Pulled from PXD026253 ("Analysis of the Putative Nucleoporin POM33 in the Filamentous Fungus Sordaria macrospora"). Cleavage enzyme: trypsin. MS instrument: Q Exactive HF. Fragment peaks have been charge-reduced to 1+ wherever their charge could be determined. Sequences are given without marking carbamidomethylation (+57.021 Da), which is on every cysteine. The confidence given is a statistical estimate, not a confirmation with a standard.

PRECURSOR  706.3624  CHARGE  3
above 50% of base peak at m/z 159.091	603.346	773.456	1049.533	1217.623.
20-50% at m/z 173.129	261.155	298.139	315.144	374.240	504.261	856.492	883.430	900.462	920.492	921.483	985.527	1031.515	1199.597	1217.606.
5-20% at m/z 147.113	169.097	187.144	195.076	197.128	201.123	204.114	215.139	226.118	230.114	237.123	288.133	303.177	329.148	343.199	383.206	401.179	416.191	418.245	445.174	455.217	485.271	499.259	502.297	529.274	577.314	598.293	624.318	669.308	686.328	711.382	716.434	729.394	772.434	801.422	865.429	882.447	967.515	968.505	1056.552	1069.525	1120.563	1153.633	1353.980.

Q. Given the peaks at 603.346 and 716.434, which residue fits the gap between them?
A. A gap of 113.088 fits leucine or isoleucine (L/I), residue mass 113.084.

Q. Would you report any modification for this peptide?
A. Yes, it is modified: oxidation on M12.

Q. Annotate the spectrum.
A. 603.346: y5, 773.456: y7, 1217.623: y11, 1049.533: y9, 159.091: imm. W, 900.462: b8, 315.144: internal WQ, 920.492: y8, 261.155: y2, 985.527: y9-64, 883.430: b8-17, 298.139: internal PAE, 856.492: y8-64, 374.240: y3, 173.129: internal SI-28, 1031.515: y9-18, 1199.597: y11-18, 502.297: y4, 882.447: b8-18, 598.293: b5-18, 529.274: b4, 686.328: y13-17^2, 383.206: b3-18, 485.271: y4-17, 201.123: internal SI, 445.174: internal PAEM[Oxidation], 416.191: internal TWQ, 169.097: internal PA, 230.114: internal TQ, 187.144: a2, 1120.563: y10, 288.133: internal TW, 711.382: b6-18, 716.434: y6, 343.199: internal ITQ, 197.128: b2-18, 215.139: b2, 729.394: b6, 147.113: y1

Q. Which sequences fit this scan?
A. LTWQSIGNPAEM[Oxidation]GITQLNK (99%)